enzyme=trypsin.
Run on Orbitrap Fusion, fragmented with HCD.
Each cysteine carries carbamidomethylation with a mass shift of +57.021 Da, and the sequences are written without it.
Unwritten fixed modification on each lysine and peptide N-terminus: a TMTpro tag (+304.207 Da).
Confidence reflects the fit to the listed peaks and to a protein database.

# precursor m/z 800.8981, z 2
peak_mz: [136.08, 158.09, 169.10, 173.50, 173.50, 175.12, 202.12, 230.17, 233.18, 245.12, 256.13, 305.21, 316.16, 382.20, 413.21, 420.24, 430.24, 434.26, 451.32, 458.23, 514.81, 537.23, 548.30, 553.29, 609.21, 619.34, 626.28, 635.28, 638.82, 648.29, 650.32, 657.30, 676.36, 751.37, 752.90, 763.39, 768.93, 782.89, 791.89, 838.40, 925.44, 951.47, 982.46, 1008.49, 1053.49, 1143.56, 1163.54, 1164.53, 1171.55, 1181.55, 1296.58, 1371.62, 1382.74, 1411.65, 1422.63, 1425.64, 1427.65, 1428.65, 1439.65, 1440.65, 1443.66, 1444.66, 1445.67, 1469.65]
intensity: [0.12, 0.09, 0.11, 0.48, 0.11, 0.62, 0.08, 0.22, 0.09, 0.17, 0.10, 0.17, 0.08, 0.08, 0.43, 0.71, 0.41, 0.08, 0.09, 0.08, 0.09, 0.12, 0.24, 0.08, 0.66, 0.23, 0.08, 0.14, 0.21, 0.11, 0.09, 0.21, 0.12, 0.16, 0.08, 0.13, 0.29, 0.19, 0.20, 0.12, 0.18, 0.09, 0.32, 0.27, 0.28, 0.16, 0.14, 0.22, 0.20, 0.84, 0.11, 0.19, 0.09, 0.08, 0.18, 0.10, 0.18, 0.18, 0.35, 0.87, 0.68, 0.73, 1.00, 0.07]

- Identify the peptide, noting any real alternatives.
  DQAGSSTGYPASR [confident, 99%]

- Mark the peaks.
  Y immonium	136.08
y1-NH3	158.09
internal-PA	169.10
y1	175.12
y2-NH3	245.12
internal-PAS	256.13
cleaved tag	305.21
y3-NH3	316.16
y4-NH3	413.21
b1	420.24
y4	430.24
b2	548.30
b3	619.34
y6	650.32
b4	676.36
y7	751.37
b5	763.39
prec-H2O²⁺	791.89
y8	838.40
y9	925.44
b7	951.47
y10	982.46
b8	1008.49
y11	1053.49
a9	1143.56
y12-H2O	1163.54
y12-NH3	1164.53
b9	1171.55
y12	1181.55

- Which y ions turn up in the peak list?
  y1, y4, y6, y7, y8, y9, y10, y11 and y12.

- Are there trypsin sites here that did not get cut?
  Missed sites: 0.

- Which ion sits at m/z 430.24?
  Ion: y4. m/z: 430.24. Corresponds to the last 4 residues (PASR), charge 1+.

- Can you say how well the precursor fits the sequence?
  We calculate m/z 800.8980, so the error is +0.2 ppm.